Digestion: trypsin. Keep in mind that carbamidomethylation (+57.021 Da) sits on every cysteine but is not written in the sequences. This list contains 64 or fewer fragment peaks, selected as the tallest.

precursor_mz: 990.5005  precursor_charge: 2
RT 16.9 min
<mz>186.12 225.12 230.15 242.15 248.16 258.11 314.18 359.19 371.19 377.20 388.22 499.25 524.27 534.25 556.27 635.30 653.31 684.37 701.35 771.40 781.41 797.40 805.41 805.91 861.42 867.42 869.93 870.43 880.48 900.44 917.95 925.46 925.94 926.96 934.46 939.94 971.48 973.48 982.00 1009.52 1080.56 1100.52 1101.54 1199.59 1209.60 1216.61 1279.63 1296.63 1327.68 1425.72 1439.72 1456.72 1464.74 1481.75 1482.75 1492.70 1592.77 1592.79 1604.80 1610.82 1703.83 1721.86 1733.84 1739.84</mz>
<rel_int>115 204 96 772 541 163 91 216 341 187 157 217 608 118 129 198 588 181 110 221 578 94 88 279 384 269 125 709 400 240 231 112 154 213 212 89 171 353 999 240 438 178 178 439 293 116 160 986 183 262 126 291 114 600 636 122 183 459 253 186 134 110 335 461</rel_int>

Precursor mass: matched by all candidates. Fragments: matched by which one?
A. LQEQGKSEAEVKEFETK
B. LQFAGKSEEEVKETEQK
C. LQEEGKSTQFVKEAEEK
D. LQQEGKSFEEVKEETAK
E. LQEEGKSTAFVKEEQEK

Option A: LQEQGKSEAEVKEFETK. Matched b and y ions: 25 for A, 2 for B, 4 for C, 11 for D and 4 for E.

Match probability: 0.99
Matched peaks: y2 = 248.16, y3 = 377.20, y4 = 524.27, y5 = 653.31, y6 = 781.41, y7 = 880.48, y8 = 1009.52, y9 = 1080.56, y10 = 1209.60, y11 = 1296.63, y13 = 1481.75, y14^2+ = 805.41, y15^2+ = 869.93, b2 = 242.15, b3 = 371.19, b4 = 499.25, b5 = 556.27, b6 = 684.37, b7 = 771.40, b8 = 900.44, b9 = 971.48, b10 = 1100.52, b11 = 1199.59, b12 = 1327.68, b13 = 1456.72, y2-H2O = 230.15, y3-H2O = 359.19, y5-H2O = 635.30, y14-NH3 = 1592.79, y15-NH3^2+ = 861.42, b2-NH3 = 225.12, p-NH3^2+ = 982.00, int GK = 186.12, int QE = 258.11, int QGK = 314.18, int KEFE = 534.25, y13 iso1 = 1482.75